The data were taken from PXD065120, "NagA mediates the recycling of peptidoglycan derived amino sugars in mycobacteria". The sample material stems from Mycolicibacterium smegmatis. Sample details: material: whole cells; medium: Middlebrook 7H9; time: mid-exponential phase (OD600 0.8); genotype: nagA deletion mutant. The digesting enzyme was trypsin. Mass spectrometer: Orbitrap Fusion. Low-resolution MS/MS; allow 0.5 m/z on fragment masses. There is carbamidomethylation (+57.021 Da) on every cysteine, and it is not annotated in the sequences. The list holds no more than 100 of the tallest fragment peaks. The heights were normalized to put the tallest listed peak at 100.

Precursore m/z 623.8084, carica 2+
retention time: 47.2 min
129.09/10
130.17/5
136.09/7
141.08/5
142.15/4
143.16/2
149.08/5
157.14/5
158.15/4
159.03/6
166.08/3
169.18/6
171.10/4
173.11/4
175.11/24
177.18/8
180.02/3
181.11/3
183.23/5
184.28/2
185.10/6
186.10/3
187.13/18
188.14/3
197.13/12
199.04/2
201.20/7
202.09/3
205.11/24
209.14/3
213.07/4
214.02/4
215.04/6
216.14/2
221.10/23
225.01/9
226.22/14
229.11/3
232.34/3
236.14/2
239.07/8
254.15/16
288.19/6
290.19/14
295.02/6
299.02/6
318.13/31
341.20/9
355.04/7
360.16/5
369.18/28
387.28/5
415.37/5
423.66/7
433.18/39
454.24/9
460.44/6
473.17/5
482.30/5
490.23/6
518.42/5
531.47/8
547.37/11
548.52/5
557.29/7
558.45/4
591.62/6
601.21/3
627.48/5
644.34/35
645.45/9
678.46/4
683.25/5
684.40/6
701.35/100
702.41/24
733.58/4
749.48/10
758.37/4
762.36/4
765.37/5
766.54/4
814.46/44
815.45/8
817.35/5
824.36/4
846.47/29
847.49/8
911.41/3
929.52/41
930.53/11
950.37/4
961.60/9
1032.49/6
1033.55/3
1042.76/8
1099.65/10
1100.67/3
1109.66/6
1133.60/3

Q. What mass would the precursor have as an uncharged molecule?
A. Evaluating 2 × (m/z − 1.00728) gives 1245.602 Da.

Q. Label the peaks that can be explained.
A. 175.11: y1 +R; 490.23: y4 +SVE; 547.37: y5 +G; 644.34: y6 +P; 701.35: y7 +G; 814.46: y8 +I; 929.52: y9 +D; 1099.65: y11 +GL; 205.11: b2 +M[Oxidation]G; 318.13: b3 +L; 433.18: b4 +D; 157.14: y1-H2O; 684.40: y7-NH3; 911.41: y9-H2O; 187.13: b2-H2O; 177.18: a2; 290.19: a3; 548.52: y5 isotope; 645.45: y6 isotope; 702.41: y7 isotope; 815.45: y8 isotope; 930.53: y9 isotope; 1100.67: y11 isotope

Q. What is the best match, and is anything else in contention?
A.
1) M[Oxidation]GLDIGPGSVER (0.99)

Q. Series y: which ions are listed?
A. y1, y4, y5, y6, y7, y8, y9 and y11.